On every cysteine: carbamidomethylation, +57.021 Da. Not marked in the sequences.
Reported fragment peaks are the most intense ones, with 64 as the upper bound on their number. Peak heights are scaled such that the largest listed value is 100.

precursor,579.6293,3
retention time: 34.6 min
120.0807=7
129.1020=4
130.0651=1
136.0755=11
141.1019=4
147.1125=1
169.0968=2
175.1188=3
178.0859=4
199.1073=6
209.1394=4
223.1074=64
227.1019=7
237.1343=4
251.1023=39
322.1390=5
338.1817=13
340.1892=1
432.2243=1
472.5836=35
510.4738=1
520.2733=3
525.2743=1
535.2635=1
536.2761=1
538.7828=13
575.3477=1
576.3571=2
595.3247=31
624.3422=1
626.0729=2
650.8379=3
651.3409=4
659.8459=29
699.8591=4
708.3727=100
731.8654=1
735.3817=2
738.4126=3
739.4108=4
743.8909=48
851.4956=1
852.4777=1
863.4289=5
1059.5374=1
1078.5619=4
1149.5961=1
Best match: SYAPELGRPK(gg)GEYR (confidence 0.99)
Modified residues: a diglycine remnant of ubiquitin on K10
Calculated monoisotopic mass: 1735.8642 Da
Precursor mass error: +1.1 ppm
Matched intensity: 89%
Bond coverage: 8 of 13
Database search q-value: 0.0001
Residues the ladder does not order: S1-Y2, G7-R8, P9-E12
Annotated peaks: imm Y (136.0755), int AP-CO (141.1019), int AP (169.0968), y1 (175.1188), int PE-CO (199.1073), a2 (223.1074), int PE (227.1019), b2 (251.1023), b3 (322.1390), y2 (338.1817), int PEL (340.1892), y6++ (432.2243), y11+++ (472.5836), y8++ (538.7828), y9++ (595.3247), y10-H2O++ (650.8379), y10-H2O++ M+1 (651.3409), y10++ (659.8459), y11-NH3++ (699.8591), y11++ (708.3727), y12-NH3++ (735.3817), y12++ (743.8909), y6 (863.4289), y8-NH3 (1059.5374)

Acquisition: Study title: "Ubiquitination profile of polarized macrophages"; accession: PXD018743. Sample origin: Mus musculus. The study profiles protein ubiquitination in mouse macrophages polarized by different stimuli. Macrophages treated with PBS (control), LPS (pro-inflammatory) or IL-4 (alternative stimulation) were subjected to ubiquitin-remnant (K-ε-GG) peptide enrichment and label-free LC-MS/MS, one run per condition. The sample: material: macrophages; treatment: lipopolysaccharide; extract: K-ε-GG ubiquitin remnant peptide enrichment. Protease used: trypsin. Setup: Q Exactive, HCD.